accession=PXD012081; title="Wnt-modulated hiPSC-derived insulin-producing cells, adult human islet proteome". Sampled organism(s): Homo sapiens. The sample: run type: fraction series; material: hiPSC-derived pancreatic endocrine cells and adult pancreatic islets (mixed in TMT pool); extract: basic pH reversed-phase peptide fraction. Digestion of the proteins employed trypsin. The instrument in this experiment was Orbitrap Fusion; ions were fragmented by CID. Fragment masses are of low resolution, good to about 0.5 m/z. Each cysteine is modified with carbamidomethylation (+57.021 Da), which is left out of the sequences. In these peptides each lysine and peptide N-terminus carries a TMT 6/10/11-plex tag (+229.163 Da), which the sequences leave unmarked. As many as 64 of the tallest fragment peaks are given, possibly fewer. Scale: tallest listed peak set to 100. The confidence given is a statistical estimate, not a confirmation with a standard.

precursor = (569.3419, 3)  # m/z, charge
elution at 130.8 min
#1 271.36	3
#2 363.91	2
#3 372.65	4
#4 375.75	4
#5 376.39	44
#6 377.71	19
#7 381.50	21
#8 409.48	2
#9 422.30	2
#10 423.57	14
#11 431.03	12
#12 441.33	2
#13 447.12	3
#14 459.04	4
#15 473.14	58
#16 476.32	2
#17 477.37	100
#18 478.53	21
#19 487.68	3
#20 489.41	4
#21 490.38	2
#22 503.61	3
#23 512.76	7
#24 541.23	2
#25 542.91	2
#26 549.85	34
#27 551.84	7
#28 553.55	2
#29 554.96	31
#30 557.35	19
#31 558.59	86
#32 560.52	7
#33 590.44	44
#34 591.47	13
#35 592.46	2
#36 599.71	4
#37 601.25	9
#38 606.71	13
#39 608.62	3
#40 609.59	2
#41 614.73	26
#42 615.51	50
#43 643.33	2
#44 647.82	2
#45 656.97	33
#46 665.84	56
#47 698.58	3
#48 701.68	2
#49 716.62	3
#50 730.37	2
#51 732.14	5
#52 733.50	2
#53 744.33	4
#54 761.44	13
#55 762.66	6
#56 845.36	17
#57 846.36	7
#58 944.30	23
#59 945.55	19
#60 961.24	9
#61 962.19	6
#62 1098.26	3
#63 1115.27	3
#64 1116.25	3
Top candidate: FMPRVEIVQ(deam)K [35%]; alternatively FMPRVEIVQK picked at isotope +1 [10%]
Measured neutral mass: 1705.004 Da
Peak labels (best match):
y6++: 473.14
b9++ or y9++: 665.84
y1: 376.39
b4++: 381.50
y6: 945.55
y5++: 423.57
b4: 761.44
b5++: 431.03
b8++: 601.25